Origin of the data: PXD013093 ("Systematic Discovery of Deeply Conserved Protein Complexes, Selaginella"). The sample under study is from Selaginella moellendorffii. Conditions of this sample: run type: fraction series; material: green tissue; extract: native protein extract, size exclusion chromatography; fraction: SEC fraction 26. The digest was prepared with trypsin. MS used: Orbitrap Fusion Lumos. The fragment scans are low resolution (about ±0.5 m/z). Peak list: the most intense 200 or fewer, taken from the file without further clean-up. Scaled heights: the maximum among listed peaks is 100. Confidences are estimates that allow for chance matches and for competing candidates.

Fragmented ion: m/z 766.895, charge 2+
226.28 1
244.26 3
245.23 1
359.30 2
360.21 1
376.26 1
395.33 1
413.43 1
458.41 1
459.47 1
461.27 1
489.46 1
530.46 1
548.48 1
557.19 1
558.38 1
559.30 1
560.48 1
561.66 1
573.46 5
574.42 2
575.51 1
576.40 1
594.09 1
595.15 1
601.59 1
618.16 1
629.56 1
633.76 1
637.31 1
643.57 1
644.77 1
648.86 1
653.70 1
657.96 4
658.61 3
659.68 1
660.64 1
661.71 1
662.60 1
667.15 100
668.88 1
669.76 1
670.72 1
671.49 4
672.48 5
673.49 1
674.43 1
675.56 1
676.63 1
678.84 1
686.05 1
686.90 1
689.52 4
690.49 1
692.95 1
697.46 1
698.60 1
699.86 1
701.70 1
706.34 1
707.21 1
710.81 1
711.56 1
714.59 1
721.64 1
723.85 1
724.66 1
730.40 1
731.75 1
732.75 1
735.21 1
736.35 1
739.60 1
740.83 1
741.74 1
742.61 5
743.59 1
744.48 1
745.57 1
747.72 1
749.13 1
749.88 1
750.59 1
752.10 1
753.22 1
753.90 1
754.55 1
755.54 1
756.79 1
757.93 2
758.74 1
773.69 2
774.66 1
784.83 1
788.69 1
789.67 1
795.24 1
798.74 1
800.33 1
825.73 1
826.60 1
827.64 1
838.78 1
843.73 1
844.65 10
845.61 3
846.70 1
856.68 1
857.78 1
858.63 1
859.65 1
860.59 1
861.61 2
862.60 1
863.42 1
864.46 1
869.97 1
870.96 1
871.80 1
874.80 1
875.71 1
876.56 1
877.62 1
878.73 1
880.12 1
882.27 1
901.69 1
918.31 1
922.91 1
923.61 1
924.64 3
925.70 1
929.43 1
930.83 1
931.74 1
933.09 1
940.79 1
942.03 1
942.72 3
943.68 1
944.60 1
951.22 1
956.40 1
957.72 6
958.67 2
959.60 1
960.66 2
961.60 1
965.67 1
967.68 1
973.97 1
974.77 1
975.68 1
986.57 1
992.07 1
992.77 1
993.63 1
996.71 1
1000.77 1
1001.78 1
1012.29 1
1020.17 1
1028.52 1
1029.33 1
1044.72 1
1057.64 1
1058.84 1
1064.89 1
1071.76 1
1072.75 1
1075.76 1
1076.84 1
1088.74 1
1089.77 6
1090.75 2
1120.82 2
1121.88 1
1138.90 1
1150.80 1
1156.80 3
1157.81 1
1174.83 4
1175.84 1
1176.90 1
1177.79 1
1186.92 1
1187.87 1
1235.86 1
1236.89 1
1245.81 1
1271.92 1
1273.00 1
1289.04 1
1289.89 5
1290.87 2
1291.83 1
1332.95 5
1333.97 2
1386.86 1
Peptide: SLPDYLATVDVDPK
Est. probability: 0.99
Other candidates: none in contention
PTMs: none; Measured neutral mass: 1531.775 Da
Marked peaks: y2 at 244.26 | y3 at 359.30 | y5 at 573.46 | y6 at 672.48 | y8 at 844.65 | y9 at 957.72 | y10 at 1120.82 | y12 at 1332.95 | y12^2 at 667.15 | b6 at 689.52 | b11 at 1174.83 | b12 at 1289.89 | y12-18^2 at 657.96 | b6-18 at 671.49 | b7-18 at 742.61 | b9-18 at 942.72 | b11-18 at 1156.80 | precursor-18^2 at 757.93 | y3 13C at 360.21 | y5 13C at 574.42 | y6 13C at 673.49 | b6 13C at 690.49 | b7-18 13C at 743.59 | y8 13C at 845.61 | b9-18 13C at 943.68 | y9 13C at 958.67 | y10 13C at 1121.88 | b11-18 13C at 1157.81 | b11 13C at 1175.84 | b12 13C at 1290.87 | y12 13C at 1333.97